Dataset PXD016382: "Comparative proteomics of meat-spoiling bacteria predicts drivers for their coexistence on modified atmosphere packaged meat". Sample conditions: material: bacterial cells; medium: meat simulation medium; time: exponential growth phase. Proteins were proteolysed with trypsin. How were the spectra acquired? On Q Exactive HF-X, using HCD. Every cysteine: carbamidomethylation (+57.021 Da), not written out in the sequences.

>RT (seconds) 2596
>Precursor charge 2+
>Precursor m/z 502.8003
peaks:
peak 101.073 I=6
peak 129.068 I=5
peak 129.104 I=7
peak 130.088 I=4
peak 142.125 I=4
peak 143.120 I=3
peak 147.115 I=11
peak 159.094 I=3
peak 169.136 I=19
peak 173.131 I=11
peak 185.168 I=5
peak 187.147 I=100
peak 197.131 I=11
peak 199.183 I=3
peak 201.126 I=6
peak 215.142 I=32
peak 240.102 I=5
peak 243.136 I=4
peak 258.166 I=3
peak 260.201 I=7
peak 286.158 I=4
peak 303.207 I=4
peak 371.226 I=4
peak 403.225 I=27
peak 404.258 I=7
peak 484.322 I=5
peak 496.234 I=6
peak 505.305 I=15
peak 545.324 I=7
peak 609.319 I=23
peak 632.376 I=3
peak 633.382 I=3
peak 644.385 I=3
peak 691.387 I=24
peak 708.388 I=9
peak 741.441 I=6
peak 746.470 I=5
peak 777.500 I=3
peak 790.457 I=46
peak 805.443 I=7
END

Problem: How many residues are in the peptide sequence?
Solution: 9 amino acid residues.

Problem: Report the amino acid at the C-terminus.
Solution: K = lysine.

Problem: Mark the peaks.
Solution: a2 at 187.147; y7 at 790.457; b2 at 215.142; y6 at 691.387; y5 at 505.305; y1 at 147.115; b2-H2O at 197.131; y4 at 404.258; y1-H2O at 129.104; y3 at 303.207; y1-NH3 at 130.088; VW internal at 286.158; W immonium at 159.094; VW-CO internal at 258.166

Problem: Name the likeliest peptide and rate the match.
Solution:
1) TIVWTTGVK, firm, 99%
Looks chimeric with: LSPVLAM(ox)MK [z=2] - b2 at 201.126; y4 at 496.234; y5 at 609.319; y6 at 708.388; y7 at 805.443